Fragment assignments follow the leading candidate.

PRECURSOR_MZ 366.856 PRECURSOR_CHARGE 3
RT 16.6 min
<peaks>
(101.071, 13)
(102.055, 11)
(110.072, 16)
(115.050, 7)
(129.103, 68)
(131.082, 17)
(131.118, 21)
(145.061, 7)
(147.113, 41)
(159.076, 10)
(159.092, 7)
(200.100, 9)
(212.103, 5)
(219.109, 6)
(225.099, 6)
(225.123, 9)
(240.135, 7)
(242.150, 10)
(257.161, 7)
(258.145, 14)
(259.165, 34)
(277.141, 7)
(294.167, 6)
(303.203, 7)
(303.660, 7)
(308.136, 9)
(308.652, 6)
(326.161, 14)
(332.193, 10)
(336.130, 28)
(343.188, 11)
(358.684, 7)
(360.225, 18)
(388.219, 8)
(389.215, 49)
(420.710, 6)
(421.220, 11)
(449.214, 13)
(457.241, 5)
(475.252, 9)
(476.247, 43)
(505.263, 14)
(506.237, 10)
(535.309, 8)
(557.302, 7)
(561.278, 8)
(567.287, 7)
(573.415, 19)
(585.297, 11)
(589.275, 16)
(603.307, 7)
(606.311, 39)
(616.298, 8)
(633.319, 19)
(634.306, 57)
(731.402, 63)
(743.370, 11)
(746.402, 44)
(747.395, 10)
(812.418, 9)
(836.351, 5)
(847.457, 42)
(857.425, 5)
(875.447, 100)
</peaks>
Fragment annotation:
| m/z | ion |
|---|---|
| 101.071 | a1 |
| 110.072 | immonium H |
| 129.103 | y1-H2O |
| 147.113 | y1 |
| 303.203 | y3 |
| 308.652 | y7-NH3++ |
| 336.130 | b3-NH3 |
| 360.225 | y4 |
| 449.214 | b4-NH3 |
| 457.241 | y5-H2O |
| 475.252 | y5 |
| 506.237 | b5-NH3 |
| 616.298 | y7-NH3 |
| 633.319 | y7 |
| 746.402 | y8 |
| 836.351 | b9-NH3 |
Best hit: QSHLGTDGGVK
Probability: 99%
PTMs: none
Theoretical neutral mass: 1097.5465 Da
Source protein: Pyridine nucleotide-disulfide oxidoreductase (FUT82_09305, A0A0B7GWH3)
Neutral mass: 1097.546 Da
Stretches of unproven order: Q1-H3, G5-T6, G9-V10
Likely co-fragmented peptide: LQHRPNELSGGQK, charge 4, m/z 366.70; its peaks: b2 242.150, y3 332.193, y4 389.215, y5 476.247, b4 535.309, b7 875.447

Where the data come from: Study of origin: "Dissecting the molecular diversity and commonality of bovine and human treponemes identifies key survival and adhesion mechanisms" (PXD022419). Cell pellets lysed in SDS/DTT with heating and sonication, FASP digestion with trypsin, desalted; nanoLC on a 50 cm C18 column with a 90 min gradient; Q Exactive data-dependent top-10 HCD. Experimental condition: organism: Treponema phagedenis; material: cell pellet. Digest: trypsin. Spectra from Q Exactive.